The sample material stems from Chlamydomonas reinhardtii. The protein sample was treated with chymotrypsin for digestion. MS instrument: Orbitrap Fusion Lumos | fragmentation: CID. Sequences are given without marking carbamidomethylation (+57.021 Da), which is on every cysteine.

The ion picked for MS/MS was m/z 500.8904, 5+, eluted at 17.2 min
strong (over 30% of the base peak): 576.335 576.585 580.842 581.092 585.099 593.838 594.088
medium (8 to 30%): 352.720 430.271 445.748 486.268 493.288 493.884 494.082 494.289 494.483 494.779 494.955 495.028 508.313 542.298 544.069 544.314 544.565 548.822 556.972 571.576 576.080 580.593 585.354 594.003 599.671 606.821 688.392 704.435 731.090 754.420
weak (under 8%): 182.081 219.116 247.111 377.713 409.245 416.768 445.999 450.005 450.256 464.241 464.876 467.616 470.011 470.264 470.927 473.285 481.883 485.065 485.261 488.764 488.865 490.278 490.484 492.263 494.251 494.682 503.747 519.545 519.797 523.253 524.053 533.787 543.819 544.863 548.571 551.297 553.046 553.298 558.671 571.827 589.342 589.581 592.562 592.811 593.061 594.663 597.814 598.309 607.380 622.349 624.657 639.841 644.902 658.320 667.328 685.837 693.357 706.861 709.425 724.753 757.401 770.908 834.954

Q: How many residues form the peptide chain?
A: It contains 23 residues.

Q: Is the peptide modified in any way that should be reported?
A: No modification to report.

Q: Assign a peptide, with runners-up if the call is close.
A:
- KAEAAAREAGKEAEKKKPVVVKY - near certain

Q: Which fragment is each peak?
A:
- y1, 182.081
- y6(2+), 352.720
- y3, 409.245
- y7(2+), 416.768
- y11(3+), 430.271
- y12(3+), 473.285
- y4, 508.313
- b11-NH3(2+), 533.787
- b6, 542.298
- y9(2+), 544.863
- b16(3+), 556.972
- y15(3+), 558.671
- b12-H2O(2+), 597.814
- b12-NH3(2+), 598.309
- b17(3+), 599.671
- b12(2+), 606.821
- y5, 607.380
- y11(2+), 644.902
- y6, 704.435
- b14(2+), 706.861
- y12(2+), 709.425
- y20(3+), 724.753
- b21(3+), 731.090
- b15(2+), 770.908
- b16(2+), 834.954

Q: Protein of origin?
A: 60S ribosomal protein L7a (CHLRE_12g529651v5, A0A2K3D4Q4), residues 45 to 67.

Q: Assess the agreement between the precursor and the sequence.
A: -0.7 ppm, based on a calculated m/z of 500.8907.